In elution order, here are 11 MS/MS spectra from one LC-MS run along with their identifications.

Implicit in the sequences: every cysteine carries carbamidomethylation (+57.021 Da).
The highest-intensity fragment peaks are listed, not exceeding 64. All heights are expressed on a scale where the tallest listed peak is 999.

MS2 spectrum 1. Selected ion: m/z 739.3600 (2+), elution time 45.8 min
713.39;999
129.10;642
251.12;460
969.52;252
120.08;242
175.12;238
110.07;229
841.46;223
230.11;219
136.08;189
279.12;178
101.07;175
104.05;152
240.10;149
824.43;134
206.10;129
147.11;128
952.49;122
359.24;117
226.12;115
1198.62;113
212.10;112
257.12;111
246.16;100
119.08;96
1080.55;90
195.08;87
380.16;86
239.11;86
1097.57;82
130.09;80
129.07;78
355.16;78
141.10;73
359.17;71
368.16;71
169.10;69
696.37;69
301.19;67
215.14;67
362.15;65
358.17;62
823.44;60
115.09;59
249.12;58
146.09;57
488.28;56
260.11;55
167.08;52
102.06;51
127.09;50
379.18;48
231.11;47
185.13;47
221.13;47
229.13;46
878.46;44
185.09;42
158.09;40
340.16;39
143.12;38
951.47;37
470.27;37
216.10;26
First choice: MFTQQQPQELAR picked at isotope +1, 0.90
Modifications: none
Source protein: BTB/POZ domain-containing protein KCTD12 (KCTD12, Q96CX2)
Species: Homo sapiens
Assigned peaks: 713.39 = y(6) | 251.12 = a(2) | 969.52 = y(8) | 120.08 = F immonium | 175.12 = y(1) | 841.46 = y(7) | 230.11 = internal TQ | 279.12 = b(2) | 101.07 = Q immonium | 104.05 = M immonium | 824.43 = y(7)-NH3 | 952.49 = y(8)-NH3 | 359.24 = y(3) | 226.12 = internal QP | 1198.62 = y(10) | 212.10 = internal TQ-H2O | 257.12 = internal QQ | 246.16 = y(2) | 1080.55 = y(9)-NH3 | 380.16 = b(3) | 1097.57 = y(9) | 355.16 = internal PQE | 696.37 = y(6)-NH3 | 362.15 = b(3)-H2O | 358.17 = internal TQQ | 823.44 = y(7)-H2O | 249.12 = internal FT | 488.28 = y(4) | 102.06 = E immonium | 231.11 = internal FT-H2O | 185.13 = internal LA | 221.13 = internal FT-CO | 229.13 = y(2)-NH3 | 158.09 = y(1)-NH3 | 340.16 = internal TQQ-H2O | 470.27 = y(4)-H2O

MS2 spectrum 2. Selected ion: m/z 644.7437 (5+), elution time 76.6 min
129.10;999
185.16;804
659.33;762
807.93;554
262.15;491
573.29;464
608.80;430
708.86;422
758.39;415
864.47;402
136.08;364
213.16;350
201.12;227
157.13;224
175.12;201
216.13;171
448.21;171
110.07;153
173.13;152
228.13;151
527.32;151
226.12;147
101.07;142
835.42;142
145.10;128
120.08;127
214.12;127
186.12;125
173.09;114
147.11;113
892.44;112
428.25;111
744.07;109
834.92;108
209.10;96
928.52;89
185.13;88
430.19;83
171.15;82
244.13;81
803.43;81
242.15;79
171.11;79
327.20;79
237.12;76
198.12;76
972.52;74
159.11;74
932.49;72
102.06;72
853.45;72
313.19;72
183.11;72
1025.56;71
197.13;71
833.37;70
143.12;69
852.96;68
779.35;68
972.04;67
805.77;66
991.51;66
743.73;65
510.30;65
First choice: IVADKDYSVTANSKIVVVTAGVRQQEGESR, 0.99
Modifications: none
Source protein: L-lactate dehydrogenase B chain (LDHB, P07195)
Species: Homo sapiens
Assigned peaks: 185.16 = a(2) | 659.33 = y(12) 2+ | 807.93 = y(15) 2+ | 262.15 = y(2) | 573.29 = y(10) 2+ | 608.80 = y(11) 2+ | 708.86 = y(13) 2+ | 758.39 = y(14) 2+ | 864.47 = y(16) 2+ | 136.08 = Y immonium | 213.16 = b(2) | 201.12 = internal VT | 175.12 = y(1) | 216.13 = internal SK | 448.21 = y(4) | 173.13 = internal VT-CO | 228.13 = internal AGV | 527.32 = b(5) | 101.07 = Q immonium | 145.10 = internal TA-CO | 173.09 = internal TA | 892.44 = b(8) | 744.07 = y(21) 3+ 13C | 928.52 = y(17) 2+ | 430.19 = internal ADKD | 244.13 = internal DK | 803.43 = b(15) 2+ | 171.11 = internal VA | 198.12 = internal SK-H2O | 102.06 = E immonium | 183.11 = internal VT-H2O | 833.37 = y(7) | 143.12 = internal VA-CO | 852.96 = b(16) 2+ | 972.04 = y(18) 2+ | 805.77 = y(23) 3+ | 991.51 = b(9) | 743.73 = y(21) 3+ | 510.30 = b(5)-NH3

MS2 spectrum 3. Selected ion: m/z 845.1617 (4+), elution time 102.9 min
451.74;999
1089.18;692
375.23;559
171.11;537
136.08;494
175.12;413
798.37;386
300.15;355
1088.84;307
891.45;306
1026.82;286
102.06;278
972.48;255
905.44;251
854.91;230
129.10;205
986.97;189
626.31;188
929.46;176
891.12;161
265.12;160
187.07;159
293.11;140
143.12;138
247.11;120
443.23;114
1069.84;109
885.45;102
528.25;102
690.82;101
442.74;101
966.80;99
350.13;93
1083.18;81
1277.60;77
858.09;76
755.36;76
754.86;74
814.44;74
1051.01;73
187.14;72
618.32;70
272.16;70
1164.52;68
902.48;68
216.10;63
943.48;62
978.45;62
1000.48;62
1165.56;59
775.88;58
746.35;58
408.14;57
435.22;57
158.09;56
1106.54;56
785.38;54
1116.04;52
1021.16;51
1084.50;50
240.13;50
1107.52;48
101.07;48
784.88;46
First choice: LGEYEDVSRVEKYTISQEAYDQRQDTVR, 0.99
Modifications: none
Source protein: Tubulin-folding cofactor B (TBCB, Q99426)
Species: Homo sapiens
Assigned peaks: 451.74 = y(7) 2+ | 1089.18 = y(27) 3+ 13C | 375.23 = y(3) | 171.11 = b(2) | 136.08 = Y immonium | 175.12 = y(1) | 798.37 = y(13) 2+ | 300.15 = b(3) | 1088.84 = y(27) 3+ | 891.45 = y(22) 3+ 13C | 1026.82 = y(25) 3+ | 102.06 = E immonium | 972.48 = y(24) 3+ | 905.44 = y(15) 2+ | 854.91 = y(14) 2+ | 986.97 = y(16) 2+ | 626.31 = y(10) 2+ | 929.46 = y(23) 3+ | 891.12 = y(22) 3+ | 265.12 = internal YT | 187.07 = internal GE | 293.11 = internal EY | 143.12 = a(2) | 247.11 = internal YT-H2O | 443.23 = y(7)-NH3 2+ | 1069.84 = y(26) 3+ | 885.45 = y(7)-NH3 | 528.25 = internal DQRQ | 690.82 = y(11) 2+ | 442.74 = y(7)-H2O 2+ | 350.13 = internal GEY | 1277.60 = b(11) | 858.09 = y(21) 3+ | 755.36 = y(12) 2+ 13C | 754.86 = y(12) 2+ | 1051.01 = y(17) 2+ | 618.32 = y(5) | 272.16 = a(3) | 902.48 = y(7) | 216.10 = internal SQ | 978.45 = y(16)-NH3 2+ | 1000.48 = y(8)-NH3 | 775.88 = b(13)-H2O 2+ | 408.14 = internal YED | 158.09 = y(1)-NH3 | 1106.54 = y(18)-H2O 2+ | 785.38 = b(13) 2+ 13C | 101.07 = Q immonium | 784.88 = b(13) 2+

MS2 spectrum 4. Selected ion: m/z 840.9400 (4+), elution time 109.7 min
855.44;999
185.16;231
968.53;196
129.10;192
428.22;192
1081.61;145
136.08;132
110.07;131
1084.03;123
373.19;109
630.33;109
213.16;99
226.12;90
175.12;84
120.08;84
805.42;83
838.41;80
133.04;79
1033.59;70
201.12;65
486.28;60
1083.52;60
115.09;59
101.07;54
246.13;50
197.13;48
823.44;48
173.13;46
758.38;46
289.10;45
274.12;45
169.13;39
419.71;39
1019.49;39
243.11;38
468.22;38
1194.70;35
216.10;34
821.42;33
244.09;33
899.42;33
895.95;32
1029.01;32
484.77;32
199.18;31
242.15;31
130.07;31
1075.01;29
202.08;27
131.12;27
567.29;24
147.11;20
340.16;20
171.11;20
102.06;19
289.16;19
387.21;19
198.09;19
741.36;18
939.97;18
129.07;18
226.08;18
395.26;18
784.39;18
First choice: VICILSHPIKNTNDANSCQIIIPQNQVNR picked at isotope +1, 0.90
Modifications: only the fixed ones
Source protein: Rab GDP dissociation inhibitor beta (GDI2, P50395)
Species: Homo sapiens
Assigned peaks: 855.44 = y(7) | 185.16 = a(2) | 968.53 = y(8) | 428.22 = y(7) 2+ | 1081.61 = y(9) | 110.07 = H immonium | 1084.03 = b(19) 2+ 13C | 373.19 = b(3) | 630.33 = y(5) | 213.16 = b(2) | 226.12 = internal PQ | 175.12 = y(1) | 805.42 = b(7)-H2O | 838.41 = y(7)-NH3 | 133.04 = C(cam) immonium | 1033.59 = b(9) | 201.12 = internal LS | 486.28 = b(4) | 1083.52 = b(19) 2+ | 101.07 = Q immonium | 246.13 = internal IC-CO | 823.44 = b(7) | 173.13 = internal LS-CO | 758.38 = y(6) | 289.10 = internal CQ | 274.12 = internal IC | 419.71 = y(7)-NH3 2+ | 1019.49 = b(18) 2+ | 243.11 = internal QN | 468.22 = internal PQNQ | 1194.70 = y(10) | 216.10 = internal NT | 895.95 = b(16) 2+ | 484.77 = y(8) 2+ | 242.15 = internal QI | 1075.01 = b(19)-NH3 2+ | 202.08 = internal NS | 567.29 = internal PQNQV | 340.16 = internal PQN | 289.16 = y(2) | 387.21 = internal ICI | 198.09 = internal NT-H2O | 741.36 = y(6)-NH3

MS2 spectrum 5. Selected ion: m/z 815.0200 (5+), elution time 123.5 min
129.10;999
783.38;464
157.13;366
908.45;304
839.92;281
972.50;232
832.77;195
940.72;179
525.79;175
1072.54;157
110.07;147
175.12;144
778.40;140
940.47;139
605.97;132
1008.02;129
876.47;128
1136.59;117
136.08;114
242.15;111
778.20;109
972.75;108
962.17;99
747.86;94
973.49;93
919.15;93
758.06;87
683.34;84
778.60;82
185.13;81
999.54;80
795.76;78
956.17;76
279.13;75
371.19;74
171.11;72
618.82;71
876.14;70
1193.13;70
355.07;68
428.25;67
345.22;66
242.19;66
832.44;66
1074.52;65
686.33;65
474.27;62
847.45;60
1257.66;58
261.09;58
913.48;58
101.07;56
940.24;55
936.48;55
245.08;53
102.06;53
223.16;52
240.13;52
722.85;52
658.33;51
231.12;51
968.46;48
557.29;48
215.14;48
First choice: ALKDEEKMELQEIQ(+0.98)LKEAKHIAEEADRKYEEVAR, 0.85; ALKDEEKMELQEIQLKEAKHIAEEADRKYEEVAR picked at isotope +1, 0.10
The 1 Da shift has two readings: isotope or deamidation.
Modifications: deamidation on Q14
Source protein: Tropomyosin alpha-3 chain (TPM3, P06753)
Species: Homo sapiens
Assigned peaks (best match): 783.38 = y(13) 2+ | 157.13 = a(2) | 908.45 = y(15) 2+ | 839.92 = y(14) 2+ | 972.50 = y(16) 2+ | 525.79 = y(8) 2+ | 1072.54 = y(18) 2+ | 110.07 = H immonium | 175.12 = y(1) | 778.40 = y(32) 5+ 13C | 605.97 = y(15) 3+ | 1008.02 = y(17) 2+ | 876.47 = y(22) 3+ | 1136.59 = y(19) 2+ | 136.08 = Y immonium | 242.15 = internal LQ | 778.20 = y(32) 5+ | 962.17 = y(24) 3+ | 747.86 = y(12) 2+ | 758.06 = y(19) 3+ | 683.34 = y(11) 2+ | 778.60 = y(32) 5+ 13C2 | 185.13 = b(2) | 795.76 = y(20) 3+ | 371.19 = internal ELQ | 171.11 = internal VA | 618.82 = y(10) 2+ | 1193.13 = y(20) 2+ | 428.25 = b(4) | 345.22 = y(3) | 242.19 = internal LK | 1074.52 = b(9) | 686.33 = b(6) | 474.27 = y(4) | 1257.66 = y(21) 2+ | 261.09 = internal ME | 101.07 = Q immonium | 245.08 = internal DE | 102.06 = E immonium | 722.85 = b(12) 2+ | 658.33 = b(11) 2+ | 557.29 = b(5)

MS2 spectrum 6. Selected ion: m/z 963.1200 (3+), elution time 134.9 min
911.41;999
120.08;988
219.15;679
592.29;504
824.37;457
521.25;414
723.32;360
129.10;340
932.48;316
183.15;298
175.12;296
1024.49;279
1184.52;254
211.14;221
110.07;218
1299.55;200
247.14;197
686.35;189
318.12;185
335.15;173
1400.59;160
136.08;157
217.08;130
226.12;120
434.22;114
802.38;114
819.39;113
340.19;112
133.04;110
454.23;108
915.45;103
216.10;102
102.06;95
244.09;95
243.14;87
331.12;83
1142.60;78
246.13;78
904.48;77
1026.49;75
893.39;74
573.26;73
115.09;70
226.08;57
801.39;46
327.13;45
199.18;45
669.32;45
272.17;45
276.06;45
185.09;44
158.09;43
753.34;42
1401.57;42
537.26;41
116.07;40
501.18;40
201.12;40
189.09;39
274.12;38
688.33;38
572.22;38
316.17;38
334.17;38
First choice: FVSENKNLPIENTTDCLSTMASVCR picked at isotope +1, 0.90
Modifications: only the fixed ones
Source protein: CYFIP-related Rac1 interactor B (CYRIB, Q9NUQ9)
Species: Homo sapiens
Assigned peaks: 911.41 = y(8) | 120.08 = F immonium | 219.15 = a(2) | 592.29 = y(5) | 824.37 = y(7) | 521.25 = y(4) | 723.32 = y(6) | 932.48 = b(8) | 183.15 = internal LP-CO | 175.12 = y(1) | 1024.49 = y(9) | 1184.52 = y(10) | 211.14 = internal LP | 1299.55 = y(11) | 247.14 = b(2) | 318.12 = y(2)-NH3 | 335.15 = y(2) | 1400.59 = y(12) | 217.08 = internal SE | 434.22 = y(3) | 802.38 = b(7)-NH3 | 819.39 = b(7) | 340.19 = internal PIE | 133.04 = C(cam) immonium | 454.23 = internal PIEN | 915.45 = b(8)-NH3 | 216.10 = internal NT | 102.06 = E immonium | 244.09 = internal EN | 243.14 = internal NK | 331.12 = internal SEN | 1142.60 = b(10) | 246.13 = internal CL-CO | 904.48 = a(8) | 893.39 = y(8)-H2O | 226.08 = internal EN-H2O | 801.39 = b(7)-H2O | 276.06 = internal DC | 158.09 = y(1)-NH3 | 201.12 = internal LS | 189.09 = internal ST | 274.12 = internal CL | 688.33 = b(6)-NH3 | 316.17 = b(3)-H2O | 334.17 = b(3)

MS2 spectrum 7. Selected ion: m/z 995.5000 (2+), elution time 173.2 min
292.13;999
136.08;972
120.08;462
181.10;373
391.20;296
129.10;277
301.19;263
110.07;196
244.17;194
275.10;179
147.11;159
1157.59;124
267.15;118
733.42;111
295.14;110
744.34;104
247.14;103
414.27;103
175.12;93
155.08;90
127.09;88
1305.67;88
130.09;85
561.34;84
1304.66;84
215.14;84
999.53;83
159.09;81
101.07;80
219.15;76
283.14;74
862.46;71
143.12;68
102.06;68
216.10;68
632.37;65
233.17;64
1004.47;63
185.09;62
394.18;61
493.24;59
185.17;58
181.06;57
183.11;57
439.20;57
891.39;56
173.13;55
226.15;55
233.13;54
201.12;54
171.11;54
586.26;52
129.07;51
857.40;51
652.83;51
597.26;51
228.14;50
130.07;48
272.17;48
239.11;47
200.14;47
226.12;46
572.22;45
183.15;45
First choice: YQVFFFGTHETAFLGPK picked at isotope +1, 0.90
Modifications: none
Source protein: Hepatoma-derived growth factor (HDGF, P51858)
Species: Homo sapiens
Assigned peaks: 292.13 = b(2) | 136.08 = Y immonium | 120.08 = F immonium | 391.20 = b(3) | 129.10 = y(1)-H2O | 301.19 = y(3) | 110.07 = H immonium | 244.17 = y(2) | 275.10 = b(2)-NH3 | 147.11 = y(1) | 1157.59 = y(11) | 267.15 = internal FF-CO | 733.42 = y(7) | 295.14 = internal FF | 247.14 = internal VF | 414.27 = y(4) | 155.08 = internal GP | 127.09 = internal GP-CO | 130.09 = y(1)-NH3 | 561.34 = y(5) | 1304.66 = y(12) | 999.53 = y(9) | 101.07 = Q immonium | 219.15 = internal VF-CO | 862.46 = y(8) | 143.12 = internal LG-CO | 102.06 = E immonium | 632.37 = y(6) | 439.20 = internal HETA | 226.15 = y(2)-H2O | 171.11 = internal LG | 652.83 = y(12) 2+ | 228.14 = internal QV | 239.11 = internal TH | 200.14 = internal QV-CO

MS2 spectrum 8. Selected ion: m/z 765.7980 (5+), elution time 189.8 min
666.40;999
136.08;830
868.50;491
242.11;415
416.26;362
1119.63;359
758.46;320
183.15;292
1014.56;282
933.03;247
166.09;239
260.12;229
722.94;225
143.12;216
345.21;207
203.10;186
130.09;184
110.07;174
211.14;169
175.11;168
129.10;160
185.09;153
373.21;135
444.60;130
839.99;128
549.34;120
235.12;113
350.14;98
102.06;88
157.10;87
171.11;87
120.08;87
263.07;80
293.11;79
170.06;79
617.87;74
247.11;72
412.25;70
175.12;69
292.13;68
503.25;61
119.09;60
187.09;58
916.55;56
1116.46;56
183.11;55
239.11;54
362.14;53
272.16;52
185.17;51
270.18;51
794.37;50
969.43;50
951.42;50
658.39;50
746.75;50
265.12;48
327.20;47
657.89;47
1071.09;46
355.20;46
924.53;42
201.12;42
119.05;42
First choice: TTGIVM(+15.99)DSGDGVTHTVPIYEGYALPHAILRLDLAGR, 0.90
Modifications: oxidation on M6
Assigned peaks: 666.40 = y(12) 2+ | 136.08 = Y immonium | 868.50 = y(16) 2+ | 242.11 = b(3)-H2O | 416.26 = y(4) | 1119.63 = y(20) 2+ | 758.46 = y(14) 2+ | 183.15 = internal PI-CO | 1014.56 = y(18) 2+ | 933.03 = y(17) 2+ | 260.12 = b(3) | 722.94 = y(13) 2+ | 143.12 = internal GI-CO | 345.21 = a(4) | 203.10 = b(2) | 110.07 = H immonium | 211.14 = internal PI | 175.11 = a(2) | 129.10 = internal GV-CO | 185.09 = b(2)-H2O | 373.21 = b(4) | 444.60 = y(12) 3+ | 839.99 = y(15) 2+ | 549.34 = y(10) 2+ | 235.12 = internal PH | 350.14 = internal YEG | 102.06 = E immonium | 157.10 = internal GV | 171.11 = internal GI | 263.07 = internal M(+15.99)D | 293.11 = internal YE | 617.87 = y(11) 2+ | 247.11 = internal VM(+15.99) | 412.25 = y(11) 3+ | 175.12 = y(1) | 292.13 = internal GYA | 503.25 = internal PIYE | 183.11 = internal VT-H2O | 239.11 = internal TH | 362.14 = internal VM(+15.99)D | 272.16 = internal TGI | 270.18 = internal GIV | 794.37 = b(16) 2+ | 658.39 = y(12)-NH3 2+ 13C | 746.75 = y(20) 3+ | 265.12 = internal YE-CO | 657.89 = y(12)-NH3 2+ | 1071.09 = y(19) 2+ | 355.20 = b(4)-H2O | 201.12 = internal VT

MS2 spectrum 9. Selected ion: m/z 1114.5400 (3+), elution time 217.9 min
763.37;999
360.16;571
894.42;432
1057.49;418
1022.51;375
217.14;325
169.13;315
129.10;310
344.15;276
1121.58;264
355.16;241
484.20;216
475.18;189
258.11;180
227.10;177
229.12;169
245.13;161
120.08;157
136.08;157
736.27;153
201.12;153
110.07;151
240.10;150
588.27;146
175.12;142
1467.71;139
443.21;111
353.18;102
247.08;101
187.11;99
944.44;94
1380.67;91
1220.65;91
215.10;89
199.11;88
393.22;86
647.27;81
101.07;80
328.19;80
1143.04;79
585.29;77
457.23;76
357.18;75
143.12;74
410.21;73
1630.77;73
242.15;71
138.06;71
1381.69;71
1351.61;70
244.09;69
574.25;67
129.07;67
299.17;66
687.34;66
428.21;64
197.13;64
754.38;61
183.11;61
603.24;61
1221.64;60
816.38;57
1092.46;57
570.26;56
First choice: LMDLDVEQLGIPEQEYSCVVKMPSGEFAR picked at isotope +1, 0.90
Modifications: only the fixed ones
Source protein: Proliferating cell nuclear antigen (PCNA, P12004)
Species: Homo sapiens
Assigned peaks: 763.37 = y(7) | 360.16 = b(3) | 894.42 = y(8) | 1057.49 = y(18) 2+ | 1022.51 = y(9) | 217.14 = a(2) | 344.15 = internal DLD | 1121.58 = y(10) | 355.16 = internal PEQ | 484.20 = internal PEQE | 475.18 = internal MDLD | 258.11 = internal EQ | 227.10 = internal PE | 229.12 = internal DL | 245.13 = b(2) | 120.08 = F immonium | 136.08 = Y immonium | 201.12 = internal DL-CO | 240.10 = internal EQ-H2O | 588.27 = b(5) | 175.12 = y(1) | 1467.71 = y(13) | 443.21 = internal DLDV | 247.08 = internal MD | 187.11 = internal DV-CO | 944.44 = b(8) | 1380.67 = y(12) | 1220.65 = y(11) | 215.10 = internal DV | 199.11 = internal PE-CO | 393.22 = y(3) | 647.27 = internal PEQEY | 101.07 = Q immonium | 328.19 = internal LDV | 457.23 = internal LDVE | 357.18 = internal VEQ | 1630.77 = y(14) | 242.15 = internal QL | 299.17 = internal QLG | 687.34 = b(6) | 428.21 = internal EQLG | 816.38 = b(7) | 570.26 = b(5)-H2O

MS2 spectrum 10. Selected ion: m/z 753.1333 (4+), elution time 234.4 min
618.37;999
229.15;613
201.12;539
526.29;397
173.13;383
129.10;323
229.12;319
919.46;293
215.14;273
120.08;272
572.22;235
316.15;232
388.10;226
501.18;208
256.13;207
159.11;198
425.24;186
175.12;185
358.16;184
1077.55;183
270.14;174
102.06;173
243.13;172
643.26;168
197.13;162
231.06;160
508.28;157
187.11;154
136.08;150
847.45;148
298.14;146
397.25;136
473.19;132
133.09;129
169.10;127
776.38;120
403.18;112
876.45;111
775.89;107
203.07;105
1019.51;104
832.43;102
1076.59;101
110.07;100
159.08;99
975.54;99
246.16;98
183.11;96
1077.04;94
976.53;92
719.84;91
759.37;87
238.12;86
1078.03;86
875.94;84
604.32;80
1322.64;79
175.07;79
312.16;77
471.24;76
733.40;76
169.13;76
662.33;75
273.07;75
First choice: VSSIDLEIDSLSSLLDDMTKNDPFKAR, 0.99
Modifications: none
Source protein: Zyxin (ZYX, Q15942)
Species: Homo sapiens
Assigned peaks: 618.37 = y(5) | 919.46 = y(16) 2+ | 120.08 = F immonium | 316.15 = internal SID | 256.13 = b(3)-H2O | 159.11 = a(2) | 175.12 = y(1) | 358.16 = internal DLE | 1077.55 = y(19) 2+ 13C | 102.06 = E immonium | 187.11 = b(2) | 847.45 = y(7) | 298.14 = internal SID-H2O | 169.10 = b(2)-H2O | 776.38 = y(13) 2+ 13C | 403.18 = internal SSID | 876.45 = y(15) 2+ 13C | 775.89 = y(13) 2+ | 1019.51 = y(18) 2+ | 832.43 = y(14) 2+ | 1076.59 = y(9) | 975.54 = y(8) | 246.16 = y(2) | 1077.04 = y(19) 2+ | 875.94 = y(15) 2+ | 604.32 = y(10) 2+ | 1322.64 = y(11) | 733.40 = y(6)

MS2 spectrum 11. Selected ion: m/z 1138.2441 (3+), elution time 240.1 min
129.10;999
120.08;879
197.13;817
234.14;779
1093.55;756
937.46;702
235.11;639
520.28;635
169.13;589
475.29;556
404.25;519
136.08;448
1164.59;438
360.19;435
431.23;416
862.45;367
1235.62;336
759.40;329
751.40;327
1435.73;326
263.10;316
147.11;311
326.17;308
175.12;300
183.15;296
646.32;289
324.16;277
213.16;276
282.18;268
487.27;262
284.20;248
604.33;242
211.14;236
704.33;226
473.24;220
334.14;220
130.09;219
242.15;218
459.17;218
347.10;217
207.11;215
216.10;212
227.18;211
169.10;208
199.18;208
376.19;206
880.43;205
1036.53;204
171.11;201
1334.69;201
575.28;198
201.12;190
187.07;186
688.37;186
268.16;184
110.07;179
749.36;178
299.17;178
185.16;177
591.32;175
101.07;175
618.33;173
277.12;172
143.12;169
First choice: DFIKNMITGTSQADCAVLIVAAGVGEFEAGISK, 0.99
Modifications: only the fixed ones
Assigned peaks: 129.10 = y(1)-H2O | 120.08 = F immonium | 234.14 = y(2) | 1093.55 = y(11) | 937.46 = y(9) | 235.11 = a(2) | 475.29 = y(5) | 404.25 = y(4) | 1164.59 = y(12) | 862.45 = b(7) | 1235.62 = y(13) | 751.40 = y(7) | 263.10 = b(2) | 147.11 = y(1) | 213.16 = internal VL | 487.27 = internal IKNM | 284.20 = internal AVL | 604.33 = y(6) | 334.14 = internal GEF | 130.09 = y(1)-NH3 | 242.15 = internal VAA | 347.10 = internal ADC | 216.10 = internal SQ | 227.18 = internal LI | 199.18 = internal LI-CO | 376.19 = b(3) | 880.43 = y(8) | 1036.53 = y(10) | 171.11 = internal AV | 1334.69 = y(14) | 201.12 = internal IS | 187.07 = internal AD | 749.36 = b(6) | 299.17 = internal VAAG | 185.16 = internal VL-CO | 101.07 = Q immonium | 618.33 = b(5) | 277.12 = internal EF | 143.12 = internal AV-CO

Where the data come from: Material from Homo sapiens was analysed. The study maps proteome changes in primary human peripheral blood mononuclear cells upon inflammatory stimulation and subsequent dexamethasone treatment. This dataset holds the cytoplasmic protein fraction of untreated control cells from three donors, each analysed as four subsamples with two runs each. Conditions of this sample: material: peripheral blood mononuclear cells; treatment: untreated control; extract: cytoplasmic proteins; method: LC-MS/MS, Q Exactive. Protease for the digest: trypsin. MS/MS fragmentation: HCD.